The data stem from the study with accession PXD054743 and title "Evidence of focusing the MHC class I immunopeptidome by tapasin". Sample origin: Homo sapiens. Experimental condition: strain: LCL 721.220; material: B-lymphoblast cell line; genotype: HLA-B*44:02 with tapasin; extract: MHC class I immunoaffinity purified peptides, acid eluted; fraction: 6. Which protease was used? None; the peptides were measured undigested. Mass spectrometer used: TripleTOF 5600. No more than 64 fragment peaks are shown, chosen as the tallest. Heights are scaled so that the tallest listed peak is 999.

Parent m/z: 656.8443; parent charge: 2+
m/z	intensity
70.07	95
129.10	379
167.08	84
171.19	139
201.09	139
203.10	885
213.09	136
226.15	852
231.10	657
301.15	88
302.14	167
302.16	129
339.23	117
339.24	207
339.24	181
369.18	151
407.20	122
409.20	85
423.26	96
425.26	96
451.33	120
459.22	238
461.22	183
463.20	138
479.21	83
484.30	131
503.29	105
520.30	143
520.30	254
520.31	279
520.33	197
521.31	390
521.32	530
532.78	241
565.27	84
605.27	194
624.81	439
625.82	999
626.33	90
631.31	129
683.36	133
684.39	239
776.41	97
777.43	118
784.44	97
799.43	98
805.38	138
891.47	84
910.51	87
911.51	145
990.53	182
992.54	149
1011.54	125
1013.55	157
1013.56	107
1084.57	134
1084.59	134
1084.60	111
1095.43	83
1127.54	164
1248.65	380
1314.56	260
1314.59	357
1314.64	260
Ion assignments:
- 423.26: y3
- 520.31: y4
- 910.51: y7
- 1011.54: y8
- 231.10: b2
- 302.14: b3
- 503.29: y4-NH3
- 532.78: y9-H2O^2
- 213.09: b2-H2O
- 203.10: a2
- 339.24: PKL internal
Possible identities: {"TEATQVYPKLY": "99%"}
Modified residues: none; Molecular formula: C61H93N13O19; Calculated mass: 1311.6711 Da; Bond coverage: 5 of 10; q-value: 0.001; Protein match: BRISC and BRCA1-A complex member 2 (BABAM2, Q9NXR7); Residues: 210-220; Taxon: Homo sapiens; Measured neutral mass: 1311.674 Da